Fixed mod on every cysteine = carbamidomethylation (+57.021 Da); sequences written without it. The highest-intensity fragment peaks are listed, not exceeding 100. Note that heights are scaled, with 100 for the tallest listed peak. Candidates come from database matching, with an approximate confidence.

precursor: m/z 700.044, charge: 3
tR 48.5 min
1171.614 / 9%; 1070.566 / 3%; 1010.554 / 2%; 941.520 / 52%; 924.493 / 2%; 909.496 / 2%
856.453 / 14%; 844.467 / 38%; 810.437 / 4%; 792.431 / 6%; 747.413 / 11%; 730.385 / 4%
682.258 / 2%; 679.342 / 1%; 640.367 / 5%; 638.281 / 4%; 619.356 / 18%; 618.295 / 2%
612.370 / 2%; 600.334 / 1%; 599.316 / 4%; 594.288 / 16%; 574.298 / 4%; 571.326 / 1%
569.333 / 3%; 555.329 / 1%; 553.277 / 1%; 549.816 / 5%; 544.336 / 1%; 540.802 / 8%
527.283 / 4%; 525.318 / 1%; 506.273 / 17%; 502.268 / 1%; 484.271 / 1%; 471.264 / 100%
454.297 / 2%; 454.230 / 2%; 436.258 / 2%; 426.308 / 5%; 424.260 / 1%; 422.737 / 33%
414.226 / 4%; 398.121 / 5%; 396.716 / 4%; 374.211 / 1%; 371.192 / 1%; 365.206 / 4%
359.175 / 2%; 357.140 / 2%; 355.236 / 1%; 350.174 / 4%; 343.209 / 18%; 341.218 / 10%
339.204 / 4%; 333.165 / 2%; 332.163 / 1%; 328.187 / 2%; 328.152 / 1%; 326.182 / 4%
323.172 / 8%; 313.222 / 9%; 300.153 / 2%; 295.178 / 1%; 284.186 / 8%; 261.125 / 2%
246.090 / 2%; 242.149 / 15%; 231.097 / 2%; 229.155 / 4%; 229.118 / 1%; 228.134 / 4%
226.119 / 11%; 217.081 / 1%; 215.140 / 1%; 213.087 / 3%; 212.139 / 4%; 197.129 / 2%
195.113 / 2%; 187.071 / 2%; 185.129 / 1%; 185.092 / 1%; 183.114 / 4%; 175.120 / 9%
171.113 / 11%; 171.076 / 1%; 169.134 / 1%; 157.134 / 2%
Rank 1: LGAVLDASTVTEPPQLYPAR [very high]
Formula: C94H152N24O30
Calculated monoisotopic mass: 2097.1106 Da
Bond coverage: 14 of 19
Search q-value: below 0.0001
Species: Myxococcus xanthus
Explained peaks: 175.120 y1 +R, 343.209 y3 +PA, 506.273 y4 +Y, 619.356 y5 +L, 747.413 y6 +Q, 374.211 y6(2+), 844.467 y7 +P, 422.737 y7(2+), 941.520 y8 +P, 471.264 y8(2+), 1070.566 y9 +E, 1171.614 y10 +T, 171.113 b2 +LG, 242.149 b3 +A, 341.218 b4 +V, 569.333 b6 +LD, 640.367 b7 +A, 326.182 y3-NH3, 730.385 y6-NH3, 414.226 y7-NH3(2+), 924.493 y8-NH3, 810.437 b9-H2O, 909.496 b10-H2O, 1010.554 b11-H2O, 313.222 a4, 612.370 a7, 187.071 internal DA, 195.113 internal PP, 213.087 internal TE-H2O, 226.119 internal PQ, 228.134 internal GAV, 229.118 internal LD, 231.097 internal TE, 261.125 internal YP, 300.153 internal LDA, 323.172 internal PPQ, 328.152 internal TEP, 328.187 internal VLD, 332.163 internal YPA, 339.204 internal PQL, 436.258 internal PPQL, 502.268 internal PQLY, 599.316 internal PPQLY

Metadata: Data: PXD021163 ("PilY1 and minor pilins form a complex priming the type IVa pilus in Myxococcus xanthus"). Organism(s): Myxococcus xanthus DK 1622. Digest: trypsin. Instrument | Q Exactive.